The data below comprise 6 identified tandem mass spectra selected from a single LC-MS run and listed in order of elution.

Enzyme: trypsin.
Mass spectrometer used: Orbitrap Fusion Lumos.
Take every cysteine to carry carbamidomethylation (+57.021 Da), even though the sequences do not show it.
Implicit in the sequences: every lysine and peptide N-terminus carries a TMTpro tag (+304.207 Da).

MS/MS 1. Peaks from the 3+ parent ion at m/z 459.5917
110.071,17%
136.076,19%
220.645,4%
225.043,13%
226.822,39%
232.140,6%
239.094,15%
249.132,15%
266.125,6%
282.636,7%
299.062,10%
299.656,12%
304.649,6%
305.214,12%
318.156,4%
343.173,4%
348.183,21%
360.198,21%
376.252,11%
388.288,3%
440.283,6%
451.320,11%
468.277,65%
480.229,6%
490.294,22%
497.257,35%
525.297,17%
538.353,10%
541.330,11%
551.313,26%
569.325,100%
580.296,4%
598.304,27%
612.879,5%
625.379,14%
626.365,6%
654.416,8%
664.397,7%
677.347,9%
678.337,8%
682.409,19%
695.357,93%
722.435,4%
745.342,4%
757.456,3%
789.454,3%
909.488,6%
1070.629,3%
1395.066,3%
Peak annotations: y2 +GR (232.140), y3 +Q (360.198), y4 +H (497.257), y4^2 (249.132), y5 +T (598.304), y5^2 (299.656), y6 +P (695.357), y6^2 (348.183), y8 +TI (909.488), b1 +Y (468.277), b2 +T (569.325), b3 +I (682.409), y3-NH3 (343.173), y4-NH3 (480.229), y5-H2O (580.296), y6-H2O (677.347), y6-NH3 (678.337), b2-H2O (551.313), b3-H2O (664.397), a1 (440.283), a2 (541.330), a3 (654.416), internal HQ (266.125), immonium H (110.071), immonium Y (136.076), tag ion (305.214)
Possible peptides: {"YTIPTHQGR": "99%"}
Mods: only the fixed ones
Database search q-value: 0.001
Peptide ends: one end was not made by the enzyme

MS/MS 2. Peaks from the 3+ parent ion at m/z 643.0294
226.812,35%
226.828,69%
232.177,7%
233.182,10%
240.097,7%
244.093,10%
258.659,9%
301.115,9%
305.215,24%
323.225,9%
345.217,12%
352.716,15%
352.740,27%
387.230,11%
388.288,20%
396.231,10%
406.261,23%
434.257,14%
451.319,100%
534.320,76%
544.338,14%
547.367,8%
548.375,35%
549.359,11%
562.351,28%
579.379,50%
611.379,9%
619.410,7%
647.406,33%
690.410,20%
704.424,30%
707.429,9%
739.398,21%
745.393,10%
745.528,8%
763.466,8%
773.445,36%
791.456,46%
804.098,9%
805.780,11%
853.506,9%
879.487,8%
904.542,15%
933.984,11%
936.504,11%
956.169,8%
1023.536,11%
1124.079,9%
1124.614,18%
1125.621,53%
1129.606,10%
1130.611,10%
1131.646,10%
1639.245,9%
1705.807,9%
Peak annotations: y1 +K (451.319), y2 +Q (579.379), y3 +Q (707.429), y5 +GN[Deamidated] (879.487), y6 +G (936.504), y7 +S (1023.536), b1 +T (406.261), b2 +Q (534.320), b3 +I (647.406), b4 +G (704.424), b5 +S (791.456), b6 +L (904.542), y2-NH3 (562.351), y3-NH3 (690.410), b5-H2O (773.445), a3 (619.410), a5 (763.466), internal N[Deamidated]Q (244.093), internal GN[Deamidated]Q (301.115), tag ion (305.215)
Possible peptides: {"TQIGSLSGGN[Deamidated]QQK": "95%"}
Mods: deamidation on N10
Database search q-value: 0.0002

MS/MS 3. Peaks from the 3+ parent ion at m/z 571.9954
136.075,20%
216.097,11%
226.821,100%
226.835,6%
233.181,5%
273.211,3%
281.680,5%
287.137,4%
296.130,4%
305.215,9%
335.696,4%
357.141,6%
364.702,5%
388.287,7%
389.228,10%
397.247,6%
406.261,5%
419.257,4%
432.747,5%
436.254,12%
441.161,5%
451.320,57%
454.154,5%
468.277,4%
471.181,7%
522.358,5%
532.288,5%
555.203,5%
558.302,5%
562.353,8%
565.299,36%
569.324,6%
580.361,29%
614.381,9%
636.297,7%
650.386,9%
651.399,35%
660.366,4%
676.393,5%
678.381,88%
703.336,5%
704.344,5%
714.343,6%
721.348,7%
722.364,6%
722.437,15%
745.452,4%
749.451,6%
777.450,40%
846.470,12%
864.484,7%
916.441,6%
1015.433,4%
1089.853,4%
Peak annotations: y1 +K (451.320), y2 +Q[Deamidated] (580.361), y3 +A (651.399), y4 +A (722.437), b1 +M (436.254), b2 +E (565.299), b3 +L (678.381), b4 +V (777.450), b5 +S (864.484), y2-H2O (562.353), b3-H2O (660.366), b5-H2O (846.470), a3 (650.386), a4 (749.451), internal SQ (216.097), internal SQA (287.137), tag ion (305.215)
Possible peptides: {"MELVSQAAQ[Deamidated]K": "99%"}
Mods: deamidation on Q9
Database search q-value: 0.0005
Organism: Bdellovibrio bacteriovorus

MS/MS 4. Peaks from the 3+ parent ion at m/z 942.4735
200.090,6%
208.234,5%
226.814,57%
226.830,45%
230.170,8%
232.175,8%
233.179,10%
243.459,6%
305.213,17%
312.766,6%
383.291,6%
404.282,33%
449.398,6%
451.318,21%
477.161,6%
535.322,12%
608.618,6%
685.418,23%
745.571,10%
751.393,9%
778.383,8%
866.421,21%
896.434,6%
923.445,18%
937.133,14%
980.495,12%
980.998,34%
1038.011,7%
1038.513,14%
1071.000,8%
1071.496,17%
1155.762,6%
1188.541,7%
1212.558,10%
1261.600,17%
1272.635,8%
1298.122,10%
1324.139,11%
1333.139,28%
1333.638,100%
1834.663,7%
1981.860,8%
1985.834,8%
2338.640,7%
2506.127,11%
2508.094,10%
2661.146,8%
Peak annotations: y1 +K (451.318), y3 +AY (685.418), y15^2 (980.495), y16^2 +N[Deamidated] (1038.011), b1 +V (404.282), b2 +M (535.322), b4 +TD (751.393), b5 +N[Deamidated] (866.421), b6 +G (923.445), b17^2 (1071.000), tag ion (305.213), y16^2 13C (1038.513), b17^2 13C (1071.496)
Possible peptides: {"VMTDN[Deamidated]GWFAARPSGTEDAYK": "90%"}
Mods: deamidation on N5
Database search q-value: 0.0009

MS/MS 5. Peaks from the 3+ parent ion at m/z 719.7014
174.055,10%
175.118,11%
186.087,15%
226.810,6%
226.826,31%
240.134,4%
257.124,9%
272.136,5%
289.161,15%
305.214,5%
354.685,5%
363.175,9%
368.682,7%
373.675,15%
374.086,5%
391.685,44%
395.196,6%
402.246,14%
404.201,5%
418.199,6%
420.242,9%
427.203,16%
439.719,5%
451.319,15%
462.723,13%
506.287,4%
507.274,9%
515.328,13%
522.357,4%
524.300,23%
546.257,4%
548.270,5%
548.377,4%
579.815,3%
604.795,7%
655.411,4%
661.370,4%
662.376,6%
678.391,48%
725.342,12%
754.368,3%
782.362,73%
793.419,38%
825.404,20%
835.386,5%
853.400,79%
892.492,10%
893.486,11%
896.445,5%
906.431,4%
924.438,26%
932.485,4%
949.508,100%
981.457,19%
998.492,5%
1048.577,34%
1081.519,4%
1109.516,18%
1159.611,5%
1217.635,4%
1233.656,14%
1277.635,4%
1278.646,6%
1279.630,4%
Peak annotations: y1 +R (175.118), y2 +N (289.161), y3 +I (402.246), y4 +L (515.328), y5 +Y (678.391), y6 +D (793.419), y7 +V (892.492), y8 +G (949.508), y9 +V (1048.577), y11 +GQ (1233.656), b1 +D (420.242), b2 +S (507.274), b3 +W[Dioxidation] (725.342), b4 +G (782.362), b5 +A (853.400), b6 +A (924.438), b7 +G (981.457), b8 +Q (1109.516), y2-NH3 (272.136), y5-NH3 (661.370), y8-NH3 (932.485), y10-NH3 (1159.611), y10-H2O^2 (579.815), b5-H2O (835.386), b6-H2O (906.431), a4 (754.368), a5 (825.404), a6 (896.445), a8 (1081.519), internal GQ (186.087), internal AGQ (257.124), tag ion (305.214)
Possible peptides: {"DSW[Dioxidation]GAAGQVGVDYLINR": "90%"}
Mods: dioxidation on W3
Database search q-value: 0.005

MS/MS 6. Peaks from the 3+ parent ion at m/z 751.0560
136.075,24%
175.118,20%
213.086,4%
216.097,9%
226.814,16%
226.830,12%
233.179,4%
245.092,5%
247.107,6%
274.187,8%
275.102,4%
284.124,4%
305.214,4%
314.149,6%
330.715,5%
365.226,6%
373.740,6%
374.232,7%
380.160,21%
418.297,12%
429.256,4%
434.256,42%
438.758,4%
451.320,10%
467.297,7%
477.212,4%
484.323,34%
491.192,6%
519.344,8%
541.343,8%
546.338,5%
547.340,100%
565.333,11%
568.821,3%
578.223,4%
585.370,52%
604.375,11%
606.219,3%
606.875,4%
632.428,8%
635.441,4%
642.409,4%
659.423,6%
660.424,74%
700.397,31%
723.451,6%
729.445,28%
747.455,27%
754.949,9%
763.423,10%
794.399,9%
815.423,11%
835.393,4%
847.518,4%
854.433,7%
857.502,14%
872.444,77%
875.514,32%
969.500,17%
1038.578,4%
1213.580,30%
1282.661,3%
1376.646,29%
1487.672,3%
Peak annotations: y1 +R (175.118), y2 +V (274.187), y4 +PI (484.323), y5 +T (585.370), y6 +D (700.397), y7 +D (815.423), y8 +G (872.444), y9 +P (969.500), y11 +D[Dehydrated]F (1213.580), y12 +Y (1376.646), b1 +E (434.256), b2 +L (547.340), b3 +L (660.424), b4 +S (747.455), b5 +Q (875.514), b6 +Y (1038.578), b8 +D[Dehydrated]F (1282.661), y4-NH3 (467.297), y8-H2O (854.433), y13-NH3 (1487.672), b3-H2O (642.409), b4-H2O (729.445), b5-H2O (857.502), a2 (519.344), a3 (632.428), a5 (847.518), internal SQ (216.097), internal D[Dehydrated]F (245.092), immonium Y (136.075), tag ion (305.214)
Possible peptides: {"ELLSQYD[Dehydrated]FPGDDTPIVR": "90%"}
Mods: dehydration on D7
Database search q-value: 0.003